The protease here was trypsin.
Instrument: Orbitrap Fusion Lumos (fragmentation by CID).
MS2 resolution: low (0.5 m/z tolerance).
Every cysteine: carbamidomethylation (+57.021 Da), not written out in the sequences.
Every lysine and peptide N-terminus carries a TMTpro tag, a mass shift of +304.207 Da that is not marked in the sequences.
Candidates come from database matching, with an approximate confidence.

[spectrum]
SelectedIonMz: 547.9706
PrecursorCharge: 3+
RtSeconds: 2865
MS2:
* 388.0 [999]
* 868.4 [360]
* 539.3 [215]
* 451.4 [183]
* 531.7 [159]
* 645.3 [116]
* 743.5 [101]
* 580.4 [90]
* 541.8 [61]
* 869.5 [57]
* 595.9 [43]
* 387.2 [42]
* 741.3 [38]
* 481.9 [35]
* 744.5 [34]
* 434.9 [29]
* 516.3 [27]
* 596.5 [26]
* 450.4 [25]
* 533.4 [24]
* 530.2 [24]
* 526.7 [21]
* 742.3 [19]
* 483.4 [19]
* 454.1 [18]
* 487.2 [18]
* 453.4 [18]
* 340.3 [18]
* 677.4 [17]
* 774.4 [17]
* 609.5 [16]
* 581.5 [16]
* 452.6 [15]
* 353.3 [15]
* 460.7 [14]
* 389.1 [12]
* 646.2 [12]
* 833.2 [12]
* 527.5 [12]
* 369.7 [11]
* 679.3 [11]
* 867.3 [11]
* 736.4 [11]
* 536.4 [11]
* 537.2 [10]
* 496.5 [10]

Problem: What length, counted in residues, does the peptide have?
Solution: The peptide is 9 residues long.

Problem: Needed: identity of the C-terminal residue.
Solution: K = lysine.

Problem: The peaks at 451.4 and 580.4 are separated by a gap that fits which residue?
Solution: The observed gap, 129.0, agrees with the residue mass of glutamate (E), 129.0.

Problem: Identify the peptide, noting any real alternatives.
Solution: EGDYVPPEK
ID confidence: 95%

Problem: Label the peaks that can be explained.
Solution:
- y4 2+, 388.0
- b5 2+, 434.9
- y1, 451.4
- y1 isotope, 452.6
- b7 2+, 531.7
- y2, 580.4
- y2 isotope, 581.5
- y8-H2O 2+, 595.9
- b5, 868.4
- b5 isotope, 869.5

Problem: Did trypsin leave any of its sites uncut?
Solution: The peptide contains none.

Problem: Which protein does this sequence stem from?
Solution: Pescadillo homolog (PES1, O00541), residues 431 to 439.